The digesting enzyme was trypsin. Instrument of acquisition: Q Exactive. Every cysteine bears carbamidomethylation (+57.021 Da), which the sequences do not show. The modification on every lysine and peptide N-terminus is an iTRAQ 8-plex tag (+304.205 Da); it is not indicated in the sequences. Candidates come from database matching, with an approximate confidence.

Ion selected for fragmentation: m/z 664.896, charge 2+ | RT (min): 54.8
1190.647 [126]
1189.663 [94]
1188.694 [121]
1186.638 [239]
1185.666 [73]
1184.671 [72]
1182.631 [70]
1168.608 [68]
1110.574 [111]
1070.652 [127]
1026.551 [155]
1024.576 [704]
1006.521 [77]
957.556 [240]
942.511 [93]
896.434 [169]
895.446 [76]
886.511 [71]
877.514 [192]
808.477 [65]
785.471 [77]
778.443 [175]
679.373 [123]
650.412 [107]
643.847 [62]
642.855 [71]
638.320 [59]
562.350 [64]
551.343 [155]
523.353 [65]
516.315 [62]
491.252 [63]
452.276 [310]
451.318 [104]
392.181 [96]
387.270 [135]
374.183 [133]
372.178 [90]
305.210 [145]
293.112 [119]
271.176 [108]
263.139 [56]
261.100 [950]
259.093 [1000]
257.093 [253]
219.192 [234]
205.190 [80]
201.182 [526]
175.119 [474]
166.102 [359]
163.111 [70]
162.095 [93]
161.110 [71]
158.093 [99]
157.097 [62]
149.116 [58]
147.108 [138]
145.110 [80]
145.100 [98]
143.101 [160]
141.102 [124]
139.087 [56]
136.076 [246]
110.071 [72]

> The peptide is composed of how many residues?
8 residues in total.

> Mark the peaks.
136.076: imm Y, 158.093: y1-NH3, 175.119: y1, 271.176: y2-NH3, 305.210: whole tag, 387.270: y3, 392.181: int(VYE), 452.276: b1, 516.315: y4, 523.353: a2, 551.343: b2, 650.412: b3, 679.373: y5, 778.443: y6, 877.514: y7, 942.511: b5

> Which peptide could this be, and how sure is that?
#1 FVVYEVLR 99%